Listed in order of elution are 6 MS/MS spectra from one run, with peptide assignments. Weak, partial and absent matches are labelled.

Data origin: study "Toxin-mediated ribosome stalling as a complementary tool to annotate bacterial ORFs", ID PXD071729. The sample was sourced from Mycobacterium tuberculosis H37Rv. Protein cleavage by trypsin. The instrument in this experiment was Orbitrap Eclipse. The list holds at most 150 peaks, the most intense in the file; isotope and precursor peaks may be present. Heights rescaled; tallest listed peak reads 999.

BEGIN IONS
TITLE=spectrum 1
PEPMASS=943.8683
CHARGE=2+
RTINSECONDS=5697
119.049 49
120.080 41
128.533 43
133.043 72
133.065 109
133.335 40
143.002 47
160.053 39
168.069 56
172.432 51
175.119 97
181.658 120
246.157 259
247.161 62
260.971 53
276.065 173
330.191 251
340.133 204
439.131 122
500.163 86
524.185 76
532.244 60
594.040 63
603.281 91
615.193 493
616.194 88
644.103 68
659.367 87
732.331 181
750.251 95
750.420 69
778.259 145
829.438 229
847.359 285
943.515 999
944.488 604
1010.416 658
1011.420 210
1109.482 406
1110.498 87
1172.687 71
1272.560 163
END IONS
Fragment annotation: y1 +R at 175.119, y2 +A at 246.157, y5 +NGD at 532.244, y6 +A at 603.281, y7 +E at 732.331, y8 +D at 847.359, y9 +Y at 1010.416, y10 +V at 1109.482, y11 +Y at 1272.560, b3 +C[Pyro-carbamidomethyl]PV at 340.133, b4 +C[Carbamidomethyl] at 500.163, b5 +D at 615.193, b6 +Y at 778.259, int C[Carbamidomethyl]D at 276.065, int C[Carbamidomethyl]DY at 439.131, imm(C(cam)) at 133.043, y2 isotope at 247.161, b5 isotope at 616.194, y9 isotope at 1011.420
Call: C[Pyro-carbamidomethyl]PVC[Carbamidomethyl]DYVYDEANGDAR
Confidence in the match: moderate, 70%

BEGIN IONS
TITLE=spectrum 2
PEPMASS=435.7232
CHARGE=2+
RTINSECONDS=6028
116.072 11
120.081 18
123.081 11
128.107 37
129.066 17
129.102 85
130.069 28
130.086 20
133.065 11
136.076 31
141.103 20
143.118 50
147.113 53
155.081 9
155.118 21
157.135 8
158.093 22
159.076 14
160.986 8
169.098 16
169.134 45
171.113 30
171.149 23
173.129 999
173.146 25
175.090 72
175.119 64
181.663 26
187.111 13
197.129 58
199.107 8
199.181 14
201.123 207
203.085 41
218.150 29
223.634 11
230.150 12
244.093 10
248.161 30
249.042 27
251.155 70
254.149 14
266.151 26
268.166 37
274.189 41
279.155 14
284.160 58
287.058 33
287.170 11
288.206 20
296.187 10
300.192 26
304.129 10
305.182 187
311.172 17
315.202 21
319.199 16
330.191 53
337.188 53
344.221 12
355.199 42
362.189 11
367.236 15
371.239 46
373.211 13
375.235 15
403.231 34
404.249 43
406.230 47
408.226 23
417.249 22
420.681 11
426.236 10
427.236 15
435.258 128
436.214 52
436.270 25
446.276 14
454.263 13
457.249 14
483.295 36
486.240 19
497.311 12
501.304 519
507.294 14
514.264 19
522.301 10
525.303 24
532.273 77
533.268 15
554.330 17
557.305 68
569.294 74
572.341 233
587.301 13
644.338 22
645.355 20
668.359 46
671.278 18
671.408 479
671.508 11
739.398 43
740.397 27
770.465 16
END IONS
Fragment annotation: y1 +K at 147.113, y2 +T at 248.161, y3 +A at 319.199, y4 +S at 406.230, y5 +Y at 569.294, y6 +V at 668.359, y7 +A at 739.398, b2 +MA at 203.085, y1-H2O at 129.102, y1-NH3 at 130.086, y2-H2O at 230.150, a2 at 175.090, imm(Y) at 136.076, y7 isotope at 740.397
Call: MAVYSATK
Confidence in the match: strong, 90%

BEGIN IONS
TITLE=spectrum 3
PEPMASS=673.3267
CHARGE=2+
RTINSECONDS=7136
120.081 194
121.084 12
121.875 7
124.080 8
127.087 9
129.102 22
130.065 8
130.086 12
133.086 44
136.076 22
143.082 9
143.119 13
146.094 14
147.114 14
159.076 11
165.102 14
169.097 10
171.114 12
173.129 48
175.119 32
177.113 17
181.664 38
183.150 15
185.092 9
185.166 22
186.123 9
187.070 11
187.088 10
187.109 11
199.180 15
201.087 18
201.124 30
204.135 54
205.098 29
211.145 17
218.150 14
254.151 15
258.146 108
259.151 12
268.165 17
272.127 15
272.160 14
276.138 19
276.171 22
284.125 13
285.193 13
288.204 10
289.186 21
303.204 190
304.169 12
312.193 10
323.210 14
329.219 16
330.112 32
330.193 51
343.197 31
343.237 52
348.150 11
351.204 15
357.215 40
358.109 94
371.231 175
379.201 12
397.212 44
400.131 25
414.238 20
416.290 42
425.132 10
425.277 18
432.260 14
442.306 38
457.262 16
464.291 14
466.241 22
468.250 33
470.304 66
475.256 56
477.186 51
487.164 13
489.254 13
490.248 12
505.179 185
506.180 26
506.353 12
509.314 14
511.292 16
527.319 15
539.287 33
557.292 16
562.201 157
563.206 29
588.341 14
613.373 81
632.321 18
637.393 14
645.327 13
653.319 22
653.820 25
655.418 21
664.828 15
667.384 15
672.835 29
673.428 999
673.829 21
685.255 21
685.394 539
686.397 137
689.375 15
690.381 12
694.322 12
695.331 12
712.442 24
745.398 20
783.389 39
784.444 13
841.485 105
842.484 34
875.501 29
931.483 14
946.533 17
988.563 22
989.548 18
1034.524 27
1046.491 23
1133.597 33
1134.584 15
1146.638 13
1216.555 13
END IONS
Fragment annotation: y1 +K at 147.114, y2 +A at 218.150, y3 +A at 289.186, y5 +GE at 475.256, y6 +L at 588.341, y7 +P at 685.394, y7++ at 343.197, y9 +GV at 841.485, y10 +F at 988.563, b3 +C[Pyro-carbamidomethyl]DV at 358.109, b4 +F at 505.179, b5 +G at 562.201, y1-H2O at 129.102, y1-NH3 at 130.086, y2-NH3 at 201.124, y3-NH3 at 272.160, y7-H2O at 667.384, b4-H2O at 487.164, a3 at 330.112, a4 at 477.186, int AA at 143.082, int LG-CO at 143.119, int LG at 171.114, int PL-CO at 183.150, int EA at 201.087, int FG at 205.098, int PL at 211.145, int GVP at 254.151, int PLG at 268.165, int EAA at 272.127, int VFG at 304.169, int PLGE at 397.212, int PLGEA at 468.250, int PLGEAA at 539.287, imm(F) at 120.081, imm(F) isotope at 121.084, b4 isotope at 506.180, b5 isotope at 563.206, y7 isotope at 686.397, y9 isotope at 842.484
Call: C[Pyro-carbamidomethyl]DVFGVPLGEAAK
Confidence in the match: moderate, 70%

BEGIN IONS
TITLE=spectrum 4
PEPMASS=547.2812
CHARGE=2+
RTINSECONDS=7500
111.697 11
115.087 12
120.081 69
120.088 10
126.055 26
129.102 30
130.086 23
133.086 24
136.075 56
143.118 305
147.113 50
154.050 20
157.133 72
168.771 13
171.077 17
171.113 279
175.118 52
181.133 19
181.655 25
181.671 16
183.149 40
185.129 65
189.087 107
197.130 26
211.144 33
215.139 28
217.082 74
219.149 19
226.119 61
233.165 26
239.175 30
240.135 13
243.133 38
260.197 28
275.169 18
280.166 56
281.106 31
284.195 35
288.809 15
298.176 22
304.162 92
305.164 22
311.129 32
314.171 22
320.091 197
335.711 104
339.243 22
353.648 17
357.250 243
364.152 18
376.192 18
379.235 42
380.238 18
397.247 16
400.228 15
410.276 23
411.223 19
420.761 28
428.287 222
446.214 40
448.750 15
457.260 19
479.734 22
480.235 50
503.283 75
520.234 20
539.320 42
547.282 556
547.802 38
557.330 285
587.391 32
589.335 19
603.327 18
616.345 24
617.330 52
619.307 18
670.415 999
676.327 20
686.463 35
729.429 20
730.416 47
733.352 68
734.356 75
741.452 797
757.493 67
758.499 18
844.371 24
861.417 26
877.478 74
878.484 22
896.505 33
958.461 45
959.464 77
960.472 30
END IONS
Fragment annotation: y1 +K at 147.113, y2 +Q at 275.169, y4 +N[Deamidated]L at 503.283, y5 +N at 617.330, y6 +L at 730.416, y7 +F at 877.478, b2 +SE at 217.082, b3 +F at 364.152, y1-H2O at 129.102, y1-NH3 at 130.086, a2 at 189.087, precursor++ at 547.282, imm(F) at 120.081, y7 isotope at 878.484
Call: SEFLNN[Deamidated]LQK
Confidence in the match: moderate, 75%

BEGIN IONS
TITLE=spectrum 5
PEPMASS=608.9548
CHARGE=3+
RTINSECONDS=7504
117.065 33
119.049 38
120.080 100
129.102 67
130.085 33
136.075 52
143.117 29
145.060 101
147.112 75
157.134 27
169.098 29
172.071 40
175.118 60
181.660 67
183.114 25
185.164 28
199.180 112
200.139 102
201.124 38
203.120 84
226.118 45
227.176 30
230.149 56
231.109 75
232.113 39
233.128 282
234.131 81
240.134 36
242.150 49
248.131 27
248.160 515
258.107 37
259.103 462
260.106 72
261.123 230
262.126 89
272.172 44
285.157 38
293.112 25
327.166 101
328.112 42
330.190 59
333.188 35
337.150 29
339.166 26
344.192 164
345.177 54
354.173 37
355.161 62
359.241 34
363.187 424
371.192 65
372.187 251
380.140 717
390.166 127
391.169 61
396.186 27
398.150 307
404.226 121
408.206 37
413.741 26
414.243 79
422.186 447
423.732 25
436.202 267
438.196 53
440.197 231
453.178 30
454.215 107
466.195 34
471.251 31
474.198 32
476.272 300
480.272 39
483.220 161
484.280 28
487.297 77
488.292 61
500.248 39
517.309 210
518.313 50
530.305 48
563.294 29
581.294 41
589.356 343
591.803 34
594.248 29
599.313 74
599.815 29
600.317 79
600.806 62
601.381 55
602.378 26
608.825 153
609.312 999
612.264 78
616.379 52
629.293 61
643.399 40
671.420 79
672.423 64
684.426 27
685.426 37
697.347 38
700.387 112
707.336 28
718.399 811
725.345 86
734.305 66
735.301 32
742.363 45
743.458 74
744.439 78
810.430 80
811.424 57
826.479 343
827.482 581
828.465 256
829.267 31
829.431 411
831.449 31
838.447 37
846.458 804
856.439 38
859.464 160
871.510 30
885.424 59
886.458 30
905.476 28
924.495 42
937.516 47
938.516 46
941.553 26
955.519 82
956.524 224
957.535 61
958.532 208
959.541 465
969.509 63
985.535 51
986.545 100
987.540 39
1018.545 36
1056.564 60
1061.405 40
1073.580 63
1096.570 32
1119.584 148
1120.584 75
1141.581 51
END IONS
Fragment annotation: y1 +R at 175.118, y3 +TG at 333.188, y4 +A at 404.226, y5 +L at 517.309, y6 +V at 616.379, b2 +M[Oxidation]L at 261.123, b6 at 734.305, b9 +PDD at 1061.405, a2 at 233.128, imm(F) at 120.080, a2 isotope at 234.131, b2 isotope at 262.126, y5 isotope at 518.313
Call: M[Oxidation]LQTDEPDDFVLATGR picked at isotope +1
Confidence in the match: moderate, 75%

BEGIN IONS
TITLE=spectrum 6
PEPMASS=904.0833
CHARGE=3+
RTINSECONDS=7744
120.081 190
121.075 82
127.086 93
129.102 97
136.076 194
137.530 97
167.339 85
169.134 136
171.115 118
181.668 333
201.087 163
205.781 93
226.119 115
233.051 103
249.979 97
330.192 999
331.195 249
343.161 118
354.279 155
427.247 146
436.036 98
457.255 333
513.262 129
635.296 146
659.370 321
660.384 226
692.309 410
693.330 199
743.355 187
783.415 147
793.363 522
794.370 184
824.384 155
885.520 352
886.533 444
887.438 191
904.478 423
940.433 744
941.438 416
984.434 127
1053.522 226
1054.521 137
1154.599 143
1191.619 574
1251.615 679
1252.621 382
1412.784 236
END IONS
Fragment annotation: y5 at 635.296, y6 +G at 692.309, y7 +T at 793.363, y8 +F at 940.433, y9 +I at 1053.522, y11 +PT at 1251.615, b2 +AE at 201.087, b8 at 743.355, int LGGD at 343.161, imm(F) at 120.081, imm(Y) at 136.076, y7 isotope at 794.370, y8 isotope at 941.438, y9 isotope at 1054.521, y11 isotope at 1252.621
Call: AELGGDLSGGYYM[Oxidation]QPTIFTGTNNMR picked at isotope +1
Confidence in the match: strong, 90%